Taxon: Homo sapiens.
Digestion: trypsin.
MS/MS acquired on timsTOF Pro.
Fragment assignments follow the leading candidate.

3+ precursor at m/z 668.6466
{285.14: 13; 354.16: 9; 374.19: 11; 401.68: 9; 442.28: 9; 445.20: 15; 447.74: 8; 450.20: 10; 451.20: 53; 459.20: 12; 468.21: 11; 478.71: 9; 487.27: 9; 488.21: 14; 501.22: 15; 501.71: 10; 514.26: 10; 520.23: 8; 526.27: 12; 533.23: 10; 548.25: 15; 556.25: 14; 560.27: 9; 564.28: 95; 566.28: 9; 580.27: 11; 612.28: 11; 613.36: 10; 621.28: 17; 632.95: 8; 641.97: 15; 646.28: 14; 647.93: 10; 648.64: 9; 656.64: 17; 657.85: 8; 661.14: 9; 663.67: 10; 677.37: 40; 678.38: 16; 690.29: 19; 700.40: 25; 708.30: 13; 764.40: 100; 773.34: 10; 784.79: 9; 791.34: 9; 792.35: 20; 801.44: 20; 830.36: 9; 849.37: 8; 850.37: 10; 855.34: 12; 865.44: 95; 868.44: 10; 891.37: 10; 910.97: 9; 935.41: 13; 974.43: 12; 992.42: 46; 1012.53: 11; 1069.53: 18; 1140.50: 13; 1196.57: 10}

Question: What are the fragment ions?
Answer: 764.40 (y6), 865.44 (y7), 564.28 (y4), 451.20 (y3), 992.42 (b11), 677.37 (y5), 700.40 (y6-64), 801.44 (y7-64), 690.29 (b7), 1069.53 (y9), 501.22 (b4-18), 935.41 (b10), 285.14 (b2), 459.20 (b10-18(2+)), 526.27 (y9-18(2+)), 468.21 (b10(2+)), 1012.53 (y8), 374.19 (y6-17(2+)), 1196.57 (y11-17), 773.34 (b8-18), 354.16 (b3-18), 791.34 (b8), 830.36 (b9-18)

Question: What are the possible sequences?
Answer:
1. FHSFGGGTGSGFTSLLM[Oxidation]ER (0.99)

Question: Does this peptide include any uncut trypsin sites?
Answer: Zero.